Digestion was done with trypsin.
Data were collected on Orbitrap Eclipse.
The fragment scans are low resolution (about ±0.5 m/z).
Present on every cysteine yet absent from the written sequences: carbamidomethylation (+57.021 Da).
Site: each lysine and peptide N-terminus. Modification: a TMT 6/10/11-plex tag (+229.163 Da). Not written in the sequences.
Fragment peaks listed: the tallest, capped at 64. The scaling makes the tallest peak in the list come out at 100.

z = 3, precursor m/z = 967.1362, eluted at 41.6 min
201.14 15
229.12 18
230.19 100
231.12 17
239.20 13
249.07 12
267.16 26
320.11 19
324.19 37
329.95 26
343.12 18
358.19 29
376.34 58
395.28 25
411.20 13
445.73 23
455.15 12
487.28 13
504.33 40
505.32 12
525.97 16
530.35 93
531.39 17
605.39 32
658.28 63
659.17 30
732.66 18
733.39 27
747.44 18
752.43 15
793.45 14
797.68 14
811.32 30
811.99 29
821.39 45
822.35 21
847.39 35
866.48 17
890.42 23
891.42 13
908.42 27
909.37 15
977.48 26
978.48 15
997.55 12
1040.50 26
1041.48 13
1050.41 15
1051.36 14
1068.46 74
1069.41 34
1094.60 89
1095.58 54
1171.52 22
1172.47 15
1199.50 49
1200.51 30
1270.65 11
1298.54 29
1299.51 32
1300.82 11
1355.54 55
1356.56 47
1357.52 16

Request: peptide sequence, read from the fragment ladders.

A neutral mass of 2898.387 Da follows from the precursor at m/z 967.1362 with charge 3+.

y ions, from the C-terminus, starting at water plus a proton (19.018):
y1 376.34: +357.32 = K(+229.16)
y2 504.33: +127.99 = Q
y3 605.39: +101.06 = T
y4 752.43: +147.04 = F
y5 866.48: +114.05 = N
y6 997.55: +131.07 = M
y7 1094.60: +97.05 = P
The last y ion falls 1804.79 short of MH+, which corresponds to a gap that this step does not resolve

For the b series, read from the N-terminus and start from a proton (1.007):
b1 358.19: +357.18 = Q with the terminal +229.16
b3 530.35: +172.16 = possibly A + T, or D + G (order not shown)
b4 658.28: +127.93 = Q
b5 821.39: +163.11 = Y
b6 908.42: +87.03 = S
b7 1068.46: +160.04 = C(+57.02)
b8 1199.50: +131.04 = M
b9 1298.54: +99.04 = V
b10 1355.54: +57.00 = G

The complement of y 1094.60 lies 450.26 from b 1355.54: a gap that this step does not resolve

Putting the steps together: Q[gap 172.16]QYSCMVG[gap 450.26]PMNFTQK. This is not a full sequence.

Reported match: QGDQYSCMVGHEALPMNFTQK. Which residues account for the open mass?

Gap 172.16 -> GD (172.048)
Gap 450.26 -> HEAL (450.223)
The whole peptide comes to 2898.387 Da, against 2898.387 measured.

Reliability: secure
Fragment assignments:
376.34: y1 +K
504.33: y2 +Q
605.39: y3 +T
752.43: y4 +F
866.48: y5 +N
997.55: y6 +M
1094.60: y7 +P
358.19: b1 +Q
530.35: b3 +GD
658.28: b4 +Q
821.39: b5 +Y
411.20: b5^2+
908.42: b6 +S
1068.46: b7 +C
1199.50: b8 +M
1298.54: b9 +V
1355.54: b10 +G
811.32: b12^2+ +HE
487.28: y2-NH3
890.42: b6-H2O
1050.41: b7-H2O
1171.52: a8
1040.50: a7 or y16^2+
505.32: y2 iso1
531.39: b3 iso1
659.17: b4 iso1
822.35: b5 iso1
909.37: b6 iso1
1069.41: b7 iso1
1095.58: y7 iso1
1200.51: b8 iso1
1356.56: b10 iso1